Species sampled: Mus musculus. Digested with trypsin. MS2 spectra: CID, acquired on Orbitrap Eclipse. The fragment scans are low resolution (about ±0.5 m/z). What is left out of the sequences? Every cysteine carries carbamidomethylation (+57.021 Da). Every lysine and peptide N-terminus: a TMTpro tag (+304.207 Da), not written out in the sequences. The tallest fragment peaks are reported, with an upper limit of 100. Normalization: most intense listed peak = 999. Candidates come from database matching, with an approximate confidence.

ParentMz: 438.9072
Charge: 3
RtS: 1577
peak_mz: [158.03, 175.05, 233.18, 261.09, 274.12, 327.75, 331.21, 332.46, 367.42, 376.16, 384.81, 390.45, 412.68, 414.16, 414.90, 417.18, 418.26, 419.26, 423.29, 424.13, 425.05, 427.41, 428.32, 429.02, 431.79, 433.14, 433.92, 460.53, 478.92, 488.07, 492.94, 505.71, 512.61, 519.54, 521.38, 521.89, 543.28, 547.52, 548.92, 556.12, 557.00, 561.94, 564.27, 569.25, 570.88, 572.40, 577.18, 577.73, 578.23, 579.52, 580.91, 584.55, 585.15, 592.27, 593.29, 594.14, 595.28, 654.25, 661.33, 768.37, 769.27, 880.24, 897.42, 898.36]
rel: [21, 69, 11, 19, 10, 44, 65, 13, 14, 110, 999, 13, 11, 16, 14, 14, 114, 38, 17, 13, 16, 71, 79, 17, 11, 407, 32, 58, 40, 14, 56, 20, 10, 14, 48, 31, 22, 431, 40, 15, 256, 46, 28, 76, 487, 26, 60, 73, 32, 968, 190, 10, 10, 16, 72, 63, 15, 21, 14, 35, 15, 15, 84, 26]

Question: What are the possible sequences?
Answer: LENGHGLDR (good, 95%)

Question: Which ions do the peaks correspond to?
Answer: 175.05 (y1); 327.75 (y6 2+); 376.16 (y7-NH3 2+ or y7-H2O 2+); 384.81 (y7 2+); 418.26 (b1); 419.26 (b1 isotope); 428.32 (b5 2+); 433.14 (parent-H2O 3+); 547.52 (b2); 570.88 (b8 2+); 654.25 (y6); 768.37 (y7); 769.27 (y7 isotope); 897.42 (y8); 898.36 (y8 isotope)

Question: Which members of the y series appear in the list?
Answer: y1, y6, y7 and y8.

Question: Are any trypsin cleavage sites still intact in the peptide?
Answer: There are none.

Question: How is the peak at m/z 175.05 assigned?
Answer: m/z 175.05 represents y1, namely the last residue (R), charge 1+.